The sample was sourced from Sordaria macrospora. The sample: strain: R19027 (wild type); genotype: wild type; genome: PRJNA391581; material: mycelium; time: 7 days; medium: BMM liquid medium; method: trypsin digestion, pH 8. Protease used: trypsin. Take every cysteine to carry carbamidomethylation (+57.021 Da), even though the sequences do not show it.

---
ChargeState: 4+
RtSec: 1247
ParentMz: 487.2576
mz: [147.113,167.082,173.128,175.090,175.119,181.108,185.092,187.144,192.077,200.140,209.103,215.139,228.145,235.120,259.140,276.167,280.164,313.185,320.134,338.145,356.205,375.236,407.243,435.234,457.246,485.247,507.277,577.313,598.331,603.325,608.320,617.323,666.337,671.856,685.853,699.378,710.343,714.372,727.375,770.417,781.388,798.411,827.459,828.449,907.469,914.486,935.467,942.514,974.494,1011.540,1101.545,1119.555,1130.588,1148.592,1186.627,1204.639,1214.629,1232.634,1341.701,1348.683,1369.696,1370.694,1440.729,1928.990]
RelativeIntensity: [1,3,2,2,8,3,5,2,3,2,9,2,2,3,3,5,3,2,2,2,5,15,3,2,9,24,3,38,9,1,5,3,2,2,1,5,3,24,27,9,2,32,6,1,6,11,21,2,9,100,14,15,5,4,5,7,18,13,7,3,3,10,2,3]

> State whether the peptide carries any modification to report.
Negative.

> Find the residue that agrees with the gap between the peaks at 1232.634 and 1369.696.
Taking the difference yields 137.062, in agreement with histidine (H), residue mass 137.059.

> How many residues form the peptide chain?
Peptide length = 17 residues.

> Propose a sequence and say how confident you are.
RAQEIEAHPSLHAMVTR
Reliability: confident
Runners-up: none in contention

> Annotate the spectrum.
y1 = 175.119, y2 = 276.167, y3 = 375.236, y5 = 577.313, y6 = 714.372, y7 = 827.459, y8 = 914.486, y9 = 1011.540, y10 = 1148.592, y12 = 1348.683, b2 = 228.145, b3 = 356.205, b4 = 485.247, b5 = 598.331, b6 = 727.375, b7 = 798.411, b8 = 935.467, b10 = 1119.555, b11 = 1232.634, b12 = 1369.696, b13 = 1440.729, y2-17 = 259.140, y10-18 = 1130.588, y12-17^2+ = 666.337, b6-17 = 710.343, b7-17 = 781.388, b10-18 = 1101.545, b11-18 = 1214.629, a6 = 699.378, a7 = 770.417, a8 = 907.469, a11 = 1204.639, a12 = 1341.701, PS-18 internal = 167.082, AH-28 internal = 181.108, PS internal = 185.092, AH internal = 209.103, HP internal = 235.120, EAH-18 internal = 320.134, EAH internal = 338.145, HPSL internal = 435.234